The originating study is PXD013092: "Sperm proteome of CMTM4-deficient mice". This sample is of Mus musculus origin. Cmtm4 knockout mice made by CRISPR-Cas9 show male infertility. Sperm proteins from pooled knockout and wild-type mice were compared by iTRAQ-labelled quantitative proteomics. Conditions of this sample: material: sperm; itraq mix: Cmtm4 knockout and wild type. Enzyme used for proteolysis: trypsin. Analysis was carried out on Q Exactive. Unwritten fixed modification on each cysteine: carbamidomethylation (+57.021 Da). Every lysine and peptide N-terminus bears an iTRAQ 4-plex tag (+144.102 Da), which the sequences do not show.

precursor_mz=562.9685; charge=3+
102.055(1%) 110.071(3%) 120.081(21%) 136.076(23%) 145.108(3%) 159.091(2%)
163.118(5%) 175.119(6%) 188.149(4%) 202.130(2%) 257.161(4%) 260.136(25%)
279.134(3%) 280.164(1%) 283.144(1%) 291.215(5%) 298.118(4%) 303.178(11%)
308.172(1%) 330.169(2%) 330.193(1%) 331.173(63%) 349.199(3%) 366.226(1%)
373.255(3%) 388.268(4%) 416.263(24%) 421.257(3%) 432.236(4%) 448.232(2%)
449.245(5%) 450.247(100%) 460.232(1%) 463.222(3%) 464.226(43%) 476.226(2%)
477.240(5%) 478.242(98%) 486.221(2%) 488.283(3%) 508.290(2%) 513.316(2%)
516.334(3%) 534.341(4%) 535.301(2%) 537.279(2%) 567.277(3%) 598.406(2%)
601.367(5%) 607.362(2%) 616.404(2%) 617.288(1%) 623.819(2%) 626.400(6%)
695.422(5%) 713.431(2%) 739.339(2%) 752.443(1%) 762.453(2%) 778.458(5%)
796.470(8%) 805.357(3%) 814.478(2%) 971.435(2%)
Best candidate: YSLVLEVSDSGAFR
Confidence in the match: more likely than not
Not ruled out: -
Observed mass: 1685.884 Da
Labelled peaks: 175.119 = y1 | 450.247 = y4 | 537.279 = y5 | 739.339 = y7 | 308.172 = b1 | 508.290 = b3 | 607.362 = b4 | 432.236 = y4-H2O | 260.136 = y5-H2O^2 | 102.055 = Imm-E | 120.081 = Imm-F | 136.076 = Imm-Y | 145.108 = whole tag